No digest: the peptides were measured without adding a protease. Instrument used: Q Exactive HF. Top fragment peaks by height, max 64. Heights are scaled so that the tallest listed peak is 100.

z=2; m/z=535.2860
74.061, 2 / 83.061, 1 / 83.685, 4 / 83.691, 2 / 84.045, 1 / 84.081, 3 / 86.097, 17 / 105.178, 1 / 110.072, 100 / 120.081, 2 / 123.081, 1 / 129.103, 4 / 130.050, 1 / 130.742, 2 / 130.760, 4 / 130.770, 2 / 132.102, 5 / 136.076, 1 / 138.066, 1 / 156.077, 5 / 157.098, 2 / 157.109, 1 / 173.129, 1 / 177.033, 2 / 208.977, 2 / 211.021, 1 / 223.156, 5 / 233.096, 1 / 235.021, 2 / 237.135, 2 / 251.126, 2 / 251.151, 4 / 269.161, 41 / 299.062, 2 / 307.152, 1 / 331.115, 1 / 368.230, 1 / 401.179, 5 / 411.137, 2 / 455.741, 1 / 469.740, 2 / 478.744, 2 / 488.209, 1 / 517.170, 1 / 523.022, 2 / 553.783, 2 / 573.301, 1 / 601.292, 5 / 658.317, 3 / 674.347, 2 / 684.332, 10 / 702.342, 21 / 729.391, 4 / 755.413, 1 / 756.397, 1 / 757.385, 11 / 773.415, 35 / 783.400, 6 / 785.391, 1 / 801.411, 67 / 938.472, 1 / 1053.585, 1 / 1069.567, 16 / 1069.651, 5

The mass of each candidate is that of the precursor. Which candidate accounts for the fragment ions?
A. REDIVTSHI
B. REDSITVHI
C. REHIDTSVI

(B)
The matched b and y ions number 6 for A, 10 for B and 3 for C.

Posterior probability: 0.99
Peak identities: 110.07 imm(H), 801.41 b7, 269.16 y2, 773.42 a7, 702.34 b6, 86.10 imm(L/I), 1069.57 p, 684.33 b6-H2O, 783.40 b7-H2O, 401.18 b3, 601.29 b5, 132.10 y1, 251.15 y2-H2O, 74.06 imm(T), 469.74 b8²⁺, 237.14 VH internal, 674.35 a6, 938.47 b8, 573.30 a5, 84.05 imm(E-H2O), 368.23 y3, 488.21 b4